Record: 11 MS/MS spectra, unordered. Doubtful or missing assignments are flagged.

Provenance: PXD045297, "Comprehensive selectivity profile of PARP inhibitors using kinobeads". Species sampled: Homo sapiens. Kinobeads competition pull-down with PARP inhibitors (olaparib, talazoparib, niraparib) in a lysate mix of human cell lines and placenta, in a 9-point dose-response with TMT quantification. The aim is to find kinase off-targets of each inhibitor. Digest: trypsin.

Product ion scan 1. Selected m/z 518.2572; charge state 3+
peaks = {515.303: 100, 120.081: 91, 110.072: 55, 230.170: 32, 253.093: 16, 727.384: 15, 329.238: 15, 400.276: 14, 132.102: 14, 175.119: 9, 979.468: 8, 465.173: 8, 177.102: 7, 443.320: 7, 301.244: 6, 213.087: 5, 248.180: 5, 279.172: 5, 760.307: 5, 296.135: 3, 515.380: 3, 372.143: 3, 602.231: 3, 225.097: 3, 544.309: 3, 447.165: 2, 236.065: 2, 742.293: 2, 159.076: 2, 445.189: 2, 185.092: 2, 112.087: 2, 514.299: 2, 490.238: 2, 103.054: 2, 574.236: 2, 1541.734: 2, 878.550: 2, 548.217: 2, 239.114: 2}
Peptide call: (tmt)-VADPDHDHTGFL (confidence 0.99)
Calculated mass: 1551.7521 Da
Ions assigned: 110.072 is imm. H, 120.081 is imm. F, 132.102 is y1, 159.076 is internal-TG, 185.092 is internal-DP-CO, 213.087 is internal-DP, 225.097 is internal-DH-CO, 230.170 is cleaved tag, 239.114 is internal-HT, 253.093 is internal-DH, 279.172 is y2, 296.135 is internal-HTG, 301.244 is a1, 329.238 is b1, 400.276 is b2, 465.173 is internal-DPDH, 490.238 is b7++, 515.303 is b3, 602.231 is internal-PDHDH, 727.384 is b5, 979.468 is b7

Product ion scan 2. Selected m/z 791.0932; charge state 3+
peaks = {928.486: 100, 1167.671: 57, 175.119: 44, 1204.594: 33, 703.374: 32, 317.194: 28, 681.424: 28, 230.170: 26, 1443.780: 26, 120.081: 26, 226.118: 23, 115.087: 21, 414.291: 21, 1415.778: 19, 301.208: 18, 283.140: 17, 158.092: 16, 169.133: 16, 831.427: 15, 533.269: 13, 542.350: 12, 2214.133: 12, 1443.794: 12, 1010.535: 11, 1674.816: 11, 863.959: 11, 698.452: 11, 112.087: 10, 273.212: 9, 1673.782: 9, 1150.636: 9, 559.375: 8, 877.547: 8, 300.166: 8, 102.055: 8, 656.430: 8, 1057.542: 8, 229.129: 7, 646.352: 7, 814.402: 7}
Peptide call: (tmt)-ALQRPVASDFEPQGLSEAAR (confidence 0.99)
Calculated mass: 2370.2495 Da
Ions assigned: 102.055 is imm. E, 112.087 is imm. R-NH3, 120.081 is imm. F, 158.092 is y1-NH3, 175.119 is y1, 226.118 is internal-PQ, 229.129 is y2-NH3, 230.170 is cleaved tag, 273.212 is a1, 283.140 is internal-PQG, 300.166 is y3-NH3, 301.208 is b1, 317.194 is y3, 414.291 is b2, 533.269 is y5, 542.350 is b3, 646.352 is y6, 681.424 is b4-NH3, 698.452 is b4, 703.374 is y7, 814.402 is y8-NH3, 831.427 is y8, 877.547 is b6-NH3, 928.486 is y9, 1150.636 is b9-NH3, 1167.671 is b9, 1204.594 is y11, 1415.778 is a11, 1443.780 is b11

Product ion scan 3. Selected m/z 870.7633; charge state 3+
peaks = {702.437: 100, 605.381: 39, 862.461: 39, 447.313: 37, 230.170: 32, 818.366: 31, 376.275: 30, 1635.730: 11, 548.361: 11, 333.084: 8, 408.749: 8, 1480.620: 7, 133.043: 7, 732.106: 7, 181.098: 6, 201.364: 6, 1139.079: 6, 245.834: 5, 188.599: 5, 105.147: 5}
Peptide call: (tmt)-NK(tmt)DDNEEC(cam)GDIC(cam)PGTAK(tmt) (confidence 0.99)
Calculated mass: 2609.2670 Da
Ions assigned: 133.043 is imm. C(cam), 230.170 is cleaved tag, 333.084 is internal-C(cam)GD, 376.275 is y1, 408.749 is b3++, 447.313 is y2, 548.361 is y3, 605.381 is y4, 702.437 is y5, 818.366 is b10++, 862.461 is y6, 1635.730 is b10

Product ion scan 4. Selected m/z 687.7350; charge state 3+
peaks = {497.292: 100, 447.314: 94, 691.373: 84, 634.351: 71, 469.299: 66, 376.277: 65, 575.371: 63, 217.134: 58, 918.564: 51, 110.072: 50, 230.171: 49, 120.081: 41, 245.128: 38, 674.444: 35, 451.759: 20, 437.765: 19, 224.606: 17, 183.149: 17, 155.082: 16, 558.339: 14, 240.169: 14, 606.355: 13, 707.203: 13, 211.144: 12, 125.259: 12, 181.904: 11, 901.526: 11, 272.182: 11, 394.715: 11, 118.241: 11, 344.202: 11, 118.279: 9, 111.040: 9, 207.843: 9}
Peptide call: (tmt)-D(-h2o)GIHGPLLEPFVQAK(tmt) (confidence 0.85)
Calculated mass: 2060.1824 Da
Ions assigned: 110.072 is imm. H, 120.081 is imm. F, 155.082 is internal-GP, 183.149 is internal-PL-CO, 211.144 is internal-PL, 217.134 is internal-PF-CO, 230.171 is cleaved tag, 245.128 is internal-PF, 376.277 is y1, 394.715 is b6++, 447.314 is y2, 469.299 is a3, 497.292 is b3, 558.339 is y3-NH3, 575.371 is y3, 606.355 is a4, 634.351 is b4, 674.444 is y4, 691.373 is b5, 918.564 is y6

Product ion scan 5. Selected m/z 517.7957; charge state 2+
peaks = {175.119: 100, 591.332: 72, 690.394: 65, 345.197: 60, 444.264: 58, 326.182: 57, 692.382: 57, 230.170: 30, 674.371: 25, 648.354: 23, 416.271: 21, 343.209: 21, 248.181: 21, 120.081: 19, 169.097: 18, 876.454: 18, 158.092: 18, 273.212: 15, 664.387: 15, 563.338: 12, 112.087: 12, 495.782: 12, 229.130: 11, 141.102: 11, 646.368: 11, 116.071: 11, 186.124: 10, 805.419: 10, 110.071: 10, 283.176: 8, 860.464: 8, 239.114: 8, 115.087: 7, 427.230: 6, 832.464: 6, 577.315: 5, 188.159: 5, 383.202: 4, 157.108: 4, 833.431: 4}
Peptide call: (tmt)-DVFTPAR (confidence 0.90)
Calculated mass: 1033.5759 Da
Ions assigned: 112.087 is imm. R-NH3, 120.081 is imm. F, 141.102 is internal-PA-CO, 157.108 is y1-H2O, 158.092 is y1-NH3, 169.097 is internal-PA, 175.119 is y1, 229.130 is y2-NH3, 230.170 is cleaved tag, 326.182 is y3-NH3, 343.209 is y3, 345.197 is b1, 416.271 is a2, 427.230 is y4-NH3, 444.264 is b2, 563.338 is a3, 591.332 is b3, 664.387 is a4, 674.371 is b4-H2O, 690.394 is y6, 692.382 is b4, 860.464 is b6

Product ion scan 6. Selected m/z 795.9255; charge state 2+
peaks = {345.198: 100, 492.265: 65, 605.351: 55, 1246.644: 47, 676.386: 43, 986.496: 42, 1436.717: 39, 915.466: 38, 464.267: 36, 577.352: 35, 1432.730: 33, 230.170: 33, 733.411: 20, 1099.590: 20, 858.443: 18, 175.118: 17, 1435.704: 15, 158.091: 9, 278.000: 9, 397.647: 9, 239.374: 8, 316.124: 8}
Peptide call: (tmt)-DFLAGPGSLGGASGR (confidence 0.90)
Calculated mass: 1589.8365 Da
Ions assigned: 158.091 is y1-NH3, 175.118 is y1, 230.170 is cleaved tag, 345.198 is b1, 464.267 is a2, 492.265 is b2, 577.352 is a3, 605.351 is b3, 676.386 is b4, 733.411 is b5, 858.443 is y10, 915.466 is y11, 986.496 is y12, 1099.590 is y13, 1246.644 is y14

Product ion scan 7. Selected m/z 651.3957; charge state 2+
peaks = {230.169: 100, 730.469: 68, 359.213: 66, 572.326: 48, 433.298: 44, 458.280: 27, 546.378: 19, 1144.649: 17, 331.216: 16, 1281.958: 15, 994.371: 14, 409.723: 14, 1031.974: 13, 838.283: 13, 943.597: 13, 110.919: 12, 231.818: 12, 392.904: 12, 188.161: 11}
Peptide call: (tmt)-EVNPSLGK(tmt) (confidence 0.99)
Calculated mass: 1300.7756 Da
Ions assigned: 230.169 is cleaved tag, 331.216 is a1, 359.213 is b1, 433.298 is y2, 458.280 is b2, 546.378 is y3, 572.326 is b3, 730.469 is y5

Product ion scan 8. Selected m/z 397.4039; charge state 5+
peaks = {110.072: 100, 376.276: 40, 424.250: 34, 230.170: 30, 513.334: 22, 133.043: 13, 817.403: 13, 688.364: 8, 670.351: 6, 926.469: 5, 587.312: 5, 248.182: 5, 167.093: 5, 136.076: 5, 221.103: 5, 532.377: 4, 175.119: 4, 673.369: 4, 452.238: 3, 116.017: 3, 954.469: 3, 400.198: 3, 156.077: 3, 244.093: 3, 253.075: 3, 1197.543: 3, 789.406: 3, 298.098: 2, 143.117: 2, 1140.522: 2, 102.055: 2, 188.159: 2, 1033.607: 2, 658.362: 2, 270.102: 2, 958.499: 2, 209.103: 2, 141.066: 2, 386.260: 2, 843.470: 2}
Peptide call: (tmt)-H(cam)YTEHADGLC(cam)HK(tmt) (confidence 0.90)
Calculated mass: 1981.9834 Da
Ions assigned: 102.055 is imm. E, 110.072 is imm. H, 133.043 is imm. C(cam), 136.076 is imm. Y, 209.103 is internal-HA, 230.170 is cleaved tag, 244.093 is internal-ADG, 270.102 is internal-C(cam)H-CO, 298.098 is internal-C(cam)H, 376.276 is y1, 400.198 is b4-H2O++, 424.250 is b1, 513.334 is y2, 587.312 is b2, 670.351 is b3-H2O, 673.369 is y3, 688.364 is b3, 789.406 is a4, 817.403 is b4, 843.470 is y5, 926.469 is a5, 954.469 is b5, 958.499 is y6, 1140.522 is b7, 1197.543 is b8

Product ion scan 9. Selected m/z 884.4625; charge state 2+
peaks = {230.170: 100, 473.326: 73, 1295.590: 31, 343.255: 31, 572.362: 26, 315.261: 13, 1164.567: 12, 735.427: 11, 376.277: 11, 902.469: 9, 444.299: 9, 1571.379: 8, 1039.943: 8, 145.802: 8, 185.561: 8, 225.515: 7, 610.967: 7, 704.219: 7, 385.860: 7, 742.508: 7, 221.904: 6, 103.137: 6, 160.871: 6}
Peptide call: (tmt)-LTQYMD(-h2o)GSGMPK(tmt) (confidence 0.60) / (tmt)-LTQYMDGS(-h2o)GMPK(tmt) (confidence 0.25)
The fragments leave the site open.
Ions assigned for the first candidate: 230.170 is cleaved tag, 315.261 is a1, 343.255 is b1, 376.277 is y1, 444.299 is b2, 473.326 is y2, 572.362 is b3, 735.427 is b4, 902.469 is y7, 1164.567 is b9, 1295.590 is b10

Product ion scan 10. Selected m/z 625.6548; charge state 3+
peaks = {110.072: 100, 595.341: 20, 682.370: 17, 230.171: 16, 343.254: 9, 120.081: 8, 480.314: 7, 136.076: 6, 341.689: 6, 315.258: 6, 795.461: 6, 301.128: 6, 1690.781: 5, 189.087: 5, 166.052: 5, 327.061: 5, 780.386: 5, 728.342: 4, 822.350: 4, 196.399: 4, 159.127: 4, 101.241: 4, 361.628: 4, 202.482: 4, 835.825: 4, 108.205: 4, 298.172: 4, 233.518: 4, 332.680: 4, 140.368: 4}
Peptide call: (tmt)-LHDSISEEGFHYLV (confidence 0.55)
Ions assigned: 110.072 is imm. H, 120.081 is imm. F, 136.076 is imm. Y, 230.171 is cleaved tag, 298.172 is b3++, 301.128 is internal-HY, 315.258 is a1, 332.680 is b4-H2O++, 341.689 is b4++, 343.254 is b1, 480.314 is b2, 595.341 is b3, 682.370 is b4, 795.461 is b5

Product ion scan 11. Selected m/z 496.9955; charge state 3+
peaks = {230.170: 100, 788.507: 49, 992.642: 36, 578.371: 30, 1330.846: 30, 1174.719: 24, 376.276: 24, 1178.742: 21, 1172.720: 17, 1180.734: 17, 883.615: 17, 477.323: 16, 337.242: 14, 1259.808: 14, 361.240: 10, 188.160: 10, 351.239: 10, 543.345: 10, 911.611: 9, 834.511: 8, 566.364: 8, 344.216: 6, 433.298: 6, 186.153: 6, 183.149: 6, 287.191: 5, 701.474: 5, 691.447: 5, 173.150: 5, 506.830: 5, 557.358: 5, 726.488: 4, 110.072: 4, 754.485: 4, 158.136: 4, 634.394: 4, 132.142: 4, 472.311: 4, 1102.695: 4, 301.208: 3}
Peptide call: (tmt)-GGK(tmt)PITTK(tmt) (confidence 0.99)
Calculated mass: 1487.9644 Da
Ions assigned: 230.170 is cleaved tag, 287.191 is b1, 344.216 is b2, 351.239 is b3++, 376.276 is y1, 477.323 is y2, 506.830 is b6++, 557.358 is b7++, 578.371 is y3, 691.447 is y4, 701.474 is b3, 788.507 is y5, 883.615 is a5, 911.611 is b5